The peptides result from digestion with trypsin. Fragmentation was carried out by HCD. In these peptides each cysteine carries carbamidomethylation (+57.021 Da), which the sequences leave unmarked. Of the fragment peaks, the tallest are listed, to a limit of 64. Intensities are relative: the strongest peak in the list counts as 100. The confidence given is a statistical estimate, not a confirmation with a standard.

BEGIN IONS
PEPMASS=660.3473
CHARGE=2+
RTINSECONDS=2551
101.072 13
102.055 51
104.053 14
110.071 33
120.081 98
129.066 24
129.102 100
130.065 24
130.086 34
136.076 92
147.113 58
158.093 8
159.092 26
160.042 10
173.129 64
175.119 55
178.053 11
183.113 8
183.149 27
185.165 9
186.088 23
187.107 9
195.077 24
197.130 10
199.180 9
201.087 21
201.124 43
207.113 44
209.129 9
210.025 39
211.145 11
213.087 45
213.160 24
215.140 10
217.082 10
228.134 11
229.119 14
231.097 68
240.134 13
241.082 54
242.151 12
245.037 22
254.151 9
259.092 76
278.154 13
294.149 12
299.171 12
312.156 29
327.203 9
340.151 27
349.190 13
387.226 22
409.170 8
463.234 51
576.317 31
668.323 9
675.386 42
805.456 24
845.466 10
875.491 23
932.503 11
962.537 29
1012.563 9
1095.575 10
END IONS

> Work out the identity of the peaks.
147.113 -> y1, 278.154 -> y2, 349.190 -> y3, 463.234 -> y4, 576.317 -> y5, 675.386 -> y6, 962.537 -> y9, 259.092 -> b2, 129.102 -> y1-H2O, 130.086 -> y1-NH3, 241.082 -> b2-H2O, 340.151 -> b3-H2O, 102.055 -> a1, 231.097 -> a2, 299.171 -> int INA, 327.203 -> int VIN, 387.226 -> int VSSL, 104.053 -> M immonium

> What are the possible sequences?
EEVSSLVINAMK, 99%

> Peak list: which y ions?
y1, y2, y3, y4, y5, y6 and y9.

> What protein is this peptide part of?
Dynein axonemal heavy chain 17 (DNAH17, Q9UFH2), residues 967 to 978.

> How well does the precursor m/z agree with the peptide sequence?
That is an error of -0.2 ppm, since the calculated m/z is 660.3474.

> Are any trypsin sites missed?
Zero missed sites.